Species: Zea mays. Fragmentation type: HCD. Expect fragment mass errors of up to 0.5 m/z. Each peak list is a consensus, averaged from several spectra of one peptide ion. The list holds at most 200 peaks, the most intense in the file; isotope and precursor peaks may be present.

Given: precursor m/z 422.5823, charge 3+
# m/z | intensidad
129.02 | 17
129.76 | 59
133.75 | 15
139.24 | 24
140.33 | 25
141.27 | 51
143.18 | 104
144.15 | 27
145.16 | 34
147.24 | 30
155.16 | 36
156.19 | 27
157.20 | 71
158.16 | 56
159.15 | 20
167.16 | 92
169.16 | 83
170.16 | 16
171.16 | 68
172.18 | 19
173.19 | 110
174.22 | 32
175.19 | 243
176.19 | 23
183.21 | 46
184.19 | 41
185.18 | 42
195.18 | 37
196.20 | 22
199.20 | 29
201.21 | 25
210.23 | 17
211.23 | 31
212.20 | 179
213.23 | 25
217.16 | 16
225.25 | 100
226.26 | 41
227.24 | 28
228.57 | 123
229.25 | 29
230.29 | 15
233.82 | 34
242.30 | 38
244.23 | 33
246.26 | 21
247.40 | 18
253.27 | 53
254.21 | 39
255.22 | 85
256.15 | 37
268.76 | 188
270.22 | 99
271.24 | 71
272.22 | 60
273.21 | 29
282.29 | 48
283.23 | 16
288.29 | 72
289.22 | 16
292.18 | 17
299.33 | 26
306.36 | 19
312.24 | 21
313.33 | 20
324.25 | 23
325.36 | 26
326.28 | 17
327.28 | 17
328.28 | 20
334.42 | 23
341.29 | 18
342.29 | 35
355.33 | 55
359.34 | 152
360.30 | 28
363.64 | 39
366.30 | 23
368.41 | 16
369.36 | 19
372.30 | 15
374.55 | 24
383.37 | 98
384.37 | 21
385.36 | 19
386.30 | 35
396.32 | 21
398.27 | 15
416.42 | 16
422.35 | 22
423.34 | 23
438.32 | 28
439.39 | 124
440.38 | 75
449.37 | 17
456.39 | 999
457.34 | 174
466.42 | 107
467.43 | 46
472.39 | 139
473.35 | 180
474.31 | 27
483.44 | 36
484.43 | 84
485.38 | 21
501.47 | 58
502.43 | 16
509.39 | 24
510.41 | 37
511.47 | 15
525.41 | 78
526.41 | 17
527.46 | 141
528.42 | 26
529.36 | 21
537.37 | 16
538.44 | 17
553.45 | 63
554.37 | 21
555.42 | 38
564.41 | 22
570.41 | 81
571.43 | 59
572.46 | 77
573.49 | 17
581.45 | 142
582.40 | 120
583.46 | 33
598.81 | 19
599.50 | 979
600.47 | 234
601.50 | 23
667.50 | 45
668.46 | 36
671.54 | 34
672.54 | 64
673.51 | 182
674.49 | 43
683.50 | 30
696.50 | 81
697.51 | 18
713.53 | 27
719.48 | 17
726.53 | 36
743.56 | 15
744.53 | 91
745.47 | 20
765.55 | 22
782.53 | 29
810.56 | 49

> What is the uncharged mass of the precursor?
Neutral mass = 3 × (m/z − 1.00728) = 1264.725 Da.

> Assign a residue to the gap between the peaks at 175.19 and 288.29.
Difference 113.10, in line with leucine or isoleucine (L/I) (residue mass 113.08).

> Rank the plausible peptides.
RLLTDPNPALR (prob. 0.99)

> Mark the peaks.
456.39 → y4
599.50 → b5
175.19 → y1
600.47 → b5 M+1
457.34 → y4 M+1
359.34 → y3
581.45 → b5-H2O
439.39 → y4-NH3
466.42 → b4-H2O
270.22 → b2 or y2-H2O
383.37 → b3
484.43 → b4
696.50 → b6
570.41 → y5
288.29 → y2
355.33 → a3
810.56 → b7
667.50 → y6
242.30 → a2
782.53 → y7
360.30 → y3 M+1
384.37 → b3 M+1
485.38 → b4 M+1
697.51 → b6 M+1

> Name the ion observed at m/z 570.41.
m/z 570.41 is labelled y5, which refers to the last 5 residues (NPALR), charge 1+.

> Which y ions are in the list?
y1, y2, y3, y4, y5, y6 and y7.

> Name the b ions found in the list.
b3, b4, b5, b6 and b7.